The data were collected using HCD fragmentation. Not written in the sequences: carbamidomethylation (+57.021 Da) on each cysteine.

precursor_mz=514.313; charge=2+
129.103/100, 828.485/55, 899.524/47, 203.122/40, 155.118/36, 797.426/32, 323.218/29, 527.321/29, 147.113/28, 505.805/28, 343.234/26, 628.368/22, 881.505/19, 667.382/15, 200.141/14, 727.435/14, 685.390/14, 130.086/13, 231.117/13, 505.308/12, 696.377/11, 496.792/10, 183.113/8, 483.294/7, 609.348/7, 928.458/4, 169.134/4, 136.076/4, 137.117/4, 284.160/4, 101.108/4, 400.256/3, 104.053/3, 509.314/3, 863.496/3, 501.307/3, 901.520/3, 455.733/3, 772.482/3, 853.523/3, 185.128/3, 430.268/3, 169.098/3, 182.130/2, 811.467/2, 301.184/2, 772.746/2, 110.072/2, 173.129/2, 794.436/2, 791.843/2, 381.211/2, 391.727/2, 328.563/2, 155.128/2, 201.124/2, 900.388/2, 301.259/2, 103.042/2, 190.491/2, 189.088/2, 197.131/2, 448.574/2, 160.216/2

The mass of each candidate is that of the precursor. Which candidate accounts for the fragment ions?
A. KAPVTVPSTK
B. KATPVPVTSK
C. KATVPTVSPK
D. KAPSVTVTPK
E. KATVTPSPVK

KATVTPSPVK, labeled E. The b and y ion matches total 5 for A, 7 for B, 10 for C, 6 for D and 15 for E.

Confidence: secure, 99%
Peaks accounted for: {"a(1)": 101.108, "y(1)-H2O": 129.103, "y(1)-NH3": 130.086, "y(1)": 147.113, "int(PV-CO)": 169.134, "int(TV-CO)": 173.129, "b(2)-H2O": 182.130, "b(2)-NH3": 183.113, "int(PV)": 197.131, "b(2)": 200.141, "int(TV)": 201.124, "b(3)-NH3": 284.160, "b(3)": 301.184, "y(3)": 343.234, "int(PSPV)": 381.211, "b(8)++": 391.727, "b(4)": 400.256, "y(4)": 430.268, "b(5)-H2O": 483.294, "b(5)": 501.307, "precursor-H2O++": 505.308, "precursor-NH3++": 505.805, "y(5)-H2O": 509.314, "y(5)": 527.321, "y(6)": 628.368, "b(7)-H2O": 667.382, "b(7)": 685.390, "y(7)": 727.435, "y(8)-NH3": 811.467, "y(8)": 828.485, "b(9)-H2O": 863.496, "b(9)": 881.505, "y(9)": 899.524}